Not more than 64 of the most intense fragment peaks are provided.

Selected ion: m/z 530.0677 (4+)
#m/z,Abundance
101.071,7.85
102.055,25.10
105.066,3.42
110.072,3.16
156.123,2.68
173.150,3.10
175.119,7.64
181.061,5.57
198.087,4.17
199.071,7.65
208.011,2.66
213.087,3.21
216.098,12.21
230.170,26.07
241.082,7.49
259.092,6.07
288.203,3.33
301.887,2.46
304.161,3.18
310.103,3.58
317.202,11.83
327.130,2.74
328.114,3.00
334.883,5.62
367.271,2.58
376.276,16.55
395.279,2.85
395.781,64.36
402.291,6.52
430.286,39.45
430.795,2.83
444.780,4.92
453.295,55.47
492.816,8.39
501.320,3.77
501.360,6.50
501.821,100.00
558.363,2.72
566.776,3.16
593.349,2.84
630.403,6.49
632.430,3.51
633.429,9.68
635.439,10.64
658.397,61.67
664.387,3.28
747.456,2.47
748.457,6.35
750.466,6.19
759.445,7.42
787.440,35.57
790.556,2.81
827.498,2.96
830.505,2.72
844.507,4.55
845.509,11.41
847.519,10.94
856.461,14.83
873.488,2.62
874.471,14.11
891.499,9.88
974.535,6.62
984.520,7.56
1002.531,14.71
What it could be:
  [+229.1629]-SLVEESQLPDGK[+229.1629]K[+229.1629] - secure, 99%
Molecular formula: C85[13C]12H164N19[15N]3O29 | Error: +3.2 ppm | Bonds covered: 11 of 12 | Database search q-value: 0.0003 | From protein: Titin (Ttn, A2ASS6) | Residues: 1805-1817 | Taxon: Mus musculus | Observed mass: 2116.242 Da | Order taken from the database: V3-E4
Ion assignments: 376.28: y1; 367.27: y2^2; 790.56: y3; 395.78: y3^2; 453.30: y4^2; 501.82: y5^2; 334.88: y5^3; 558.36: y6^2; 317.20: b1; 430.29: b2; 658.40: b4; 787.44: b5; 874.47: b6; 1002.53: b7; 444.78: y4-NH3^2; 492.82: y5-H2O^2; 856.46: b6-H2O; 984.52: b7-H2O; 402.29: a2; 501.36: a3; 630.40: a4; 759.45: a5; 974.54: a7; 198.09: SQ-H2O internal; 213.09: PD internal; 216.10: SQ internal; 241.08: EE-H2O internal; 259.09: EE internal; 101.07: imm Q; 102.06: imm E; 230.17: tag ion

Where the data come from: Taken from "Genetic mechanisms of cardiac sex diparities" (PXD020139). Source organism: Mus musculus. The study examines sex differences in mouse heart proteomes across the genetically diverse Collaborative Cross founder strains, in four core genotypes mice separating hormonal from chromosomal effects, and in embryonic day 9.5 hearts. Adult hearts were quantified with TMT 10-plex sets mixing sexes and strains or genotypes; embryonic hearts were analysed label-free. Sample details: material: heart; mixed conditions: sexes and strains or genotypes in one TMT set; fraction: 3. The proteins were cleaved with trypsin. Spectra were recorded on Q Exactive HF using HCD fragmentation.